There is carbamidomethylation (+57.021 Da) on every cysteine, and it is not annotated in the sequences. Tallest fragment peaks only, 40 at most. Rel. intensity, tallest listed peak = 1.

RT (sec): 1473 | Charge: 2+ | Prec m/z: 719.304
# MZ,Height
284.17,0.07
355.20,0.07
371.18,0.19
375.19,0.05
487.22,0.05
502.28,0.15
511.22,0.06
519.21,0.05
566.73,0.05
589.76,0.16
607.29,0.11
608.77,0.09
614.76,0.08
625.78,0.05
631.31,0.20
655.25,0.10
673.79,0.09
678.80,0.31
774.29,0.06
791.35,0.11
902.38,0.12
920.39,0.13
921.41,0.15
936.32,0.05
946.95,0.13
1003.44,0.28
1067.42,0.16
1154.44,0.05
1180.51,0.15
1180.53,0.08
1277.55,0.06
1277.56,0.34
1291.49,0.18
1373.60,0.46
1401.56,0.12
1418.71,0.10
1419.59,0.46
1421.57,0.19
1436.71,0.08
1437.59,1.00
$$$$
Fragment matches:
m/z 284.17: y2
m/z 355.20: y3
m/z 502.28: y4
m/z 631.31: y5
m/z 791.35: y6
m/z 920.39: y7
m/z 1067.42: y8
m/z 1180.51: y9
m/z 1277.56: y10
m/z 371.18: b3
m/z 936.32: b7
m/z 1154.44: b9
m/z 1291.49: b10
m/z 902.38: y7-H2O
m/z 1437.59: p
m/z 487.22: int PLM(ox)E
Leading candidate: CPLM(ox)ECEFAHK
Match probability: 99%
Modified residues: oxidation on M4
Calculated monoisotopic mass: 1436.5887 Da
Share of listed intensity explained: 47%
Bonds covered: 10 of 10
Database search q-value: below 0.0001
Protein: Antihemorrhagic factor cHLP-B-like (fetub, A0A8C9YDK9)
Precursor neutral mass: 1436.593 Da
Residues the ladder does not order: none

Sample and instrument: Cleavage enzyme: trypsin. Recorded on timsTOF Pro.